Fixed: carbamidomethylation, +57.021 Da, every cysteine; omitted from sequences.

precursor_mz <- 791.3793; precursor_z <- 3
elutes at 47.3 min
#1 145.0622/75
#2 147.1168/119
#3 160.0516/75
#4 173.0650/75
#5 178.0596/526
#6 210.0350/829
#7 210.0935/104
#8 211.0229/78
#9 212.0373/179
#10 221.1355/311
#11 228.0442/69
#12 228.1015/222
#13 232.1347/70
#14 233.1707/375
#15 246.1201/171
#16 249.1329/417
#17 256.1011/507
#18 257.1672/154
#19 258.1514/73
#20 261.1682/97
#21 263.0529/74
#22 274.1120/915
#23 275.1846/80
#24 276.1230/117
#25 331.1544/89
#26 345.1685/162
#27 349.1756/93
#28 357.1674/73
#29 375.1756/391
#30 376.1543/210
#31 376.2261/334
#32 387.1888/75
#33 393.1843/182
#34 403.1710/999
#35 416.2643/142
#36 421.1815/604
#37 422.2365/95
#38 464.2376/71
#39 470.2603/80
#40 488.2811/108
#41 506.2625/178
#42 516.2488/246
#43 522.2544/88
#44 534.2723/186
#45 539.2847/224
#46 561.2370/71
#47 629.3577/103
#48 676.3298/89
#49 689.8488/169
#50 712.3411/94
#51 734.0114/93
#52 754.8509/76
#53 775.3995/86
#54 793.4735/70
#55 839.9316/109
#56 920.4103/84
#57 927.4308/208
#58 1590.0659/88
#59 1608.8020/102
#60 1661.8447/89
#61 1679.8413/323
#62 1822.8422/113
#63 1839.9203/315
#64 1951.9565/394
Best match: GDTFICAVMHEALHNHYTQK (confidence 99%)
Mods: only the fixed ones
Elemental formula: C103H154N30O31S2
Calculated mass: 2371.0838 Da
Error: +13.6 ppm
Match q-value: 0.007
Peak annotations: {"y1": 147.1168, "y2": 275.1846, "y3": 376.2261, "y4": 539.2847, "y5": 676.3298, "y7": 927.4308, "y7++": 464.2376, "y12++": 754.8509, "y14++": 839.9316, "y16": 1951.9565, "b2": 173.0650, "b3": 274.1120, "b4": 421.1815, "b5": 534.2723, "y2-H2O": 257.1672, "y2-NH3": 258.1514, "y4-NH3": 522.2544, "y6-NH3++": 387.1888, "y14-NH3": 1661.8447, "b3-H2O": 256.1011, "b4-H2O": 403.1710, "b5-H2O": 516.2488, "a2": 145.0622, "a3": 246.1201, "a4": 393.1843, "internal TF-CO": 221.1355, "internal FI-CO": 233.1707, "internal TF": 249.1329, "internal FI": 261.1682, "internal CAV": 331.1544, "internal ICA": 345.1685}

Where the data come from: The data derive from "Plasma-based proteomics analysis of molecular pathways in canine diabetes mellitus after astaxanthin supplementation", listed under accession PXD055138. The sample analysed here came from Canis lupus familiaris. The sample: material: blood plasma (pooled within group); health: diabetes mellitus; time: day 0; method: nano-LC C18, positive mode, Q-TOF compact, label-free. Proteins were proteolysed with trypsin.